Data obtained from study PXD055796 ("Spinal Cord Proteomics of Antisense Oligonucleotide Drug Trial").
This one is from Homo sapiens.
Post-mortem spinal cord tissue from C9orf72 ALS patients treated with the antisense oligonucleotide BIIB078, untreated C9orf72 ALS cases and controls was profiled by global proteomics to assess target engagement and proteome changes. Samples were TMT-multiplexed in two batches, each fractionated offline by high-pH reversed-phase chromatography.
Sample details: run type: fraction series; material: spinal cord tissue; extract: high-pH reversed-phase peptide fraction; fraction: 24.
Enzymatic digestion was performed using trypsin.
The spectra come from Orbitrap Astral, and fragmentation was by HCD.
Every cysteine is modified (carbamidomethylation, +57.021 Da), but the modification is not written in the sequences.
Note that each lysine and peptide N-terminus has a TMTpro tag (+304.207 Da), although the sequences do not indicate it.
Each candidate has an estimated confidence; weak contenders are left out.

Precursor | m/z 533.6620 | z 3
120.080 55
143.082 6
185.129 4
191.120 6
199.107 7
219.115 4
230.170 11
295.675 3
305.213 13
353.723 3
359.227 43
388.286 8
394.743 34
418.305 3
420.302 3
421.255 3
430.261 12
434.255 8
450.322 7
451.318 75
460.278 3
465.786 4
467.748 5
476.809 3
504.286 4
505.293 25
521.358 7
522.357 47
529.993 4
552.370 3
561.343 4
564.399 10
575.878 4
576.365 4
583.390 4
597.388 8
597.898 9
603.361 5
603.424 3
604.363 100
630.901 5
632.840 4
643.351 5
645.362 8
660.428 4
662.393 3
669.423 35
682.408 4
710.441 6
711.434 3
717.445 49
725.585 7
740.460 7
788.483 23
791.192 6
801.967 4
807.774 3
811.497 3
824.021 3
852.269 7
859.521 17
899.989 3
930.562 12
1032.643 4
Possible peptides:
1. EAVIAAAFAK - confident, 99%
Formula: C62[13C]14H125N13[15N]4O19 | Intensity explained: 62% | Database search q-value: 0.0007
Interpreted peaks: 451.318 -> y1 +K | 522.357 -> y2 +A | 669.423 -> y3 +F | 740.460 -> y4 +A | 811.497 -> y5 +A | 434.255 -> b1 +E | 505.293 -> b2 +A | 604.363 -> b3 +V | 717.445 -> b4 +I | 788.483 -> b5 +A | 859.521 -> b6 +A | 930.562 -> b7 +A | 576.365 -> a3 | 143.082 -> AA internal | 185.129 -> IA internal | 219.115 -> AF internal | 120.080 -> Imm-F | 305.213 -> intact tag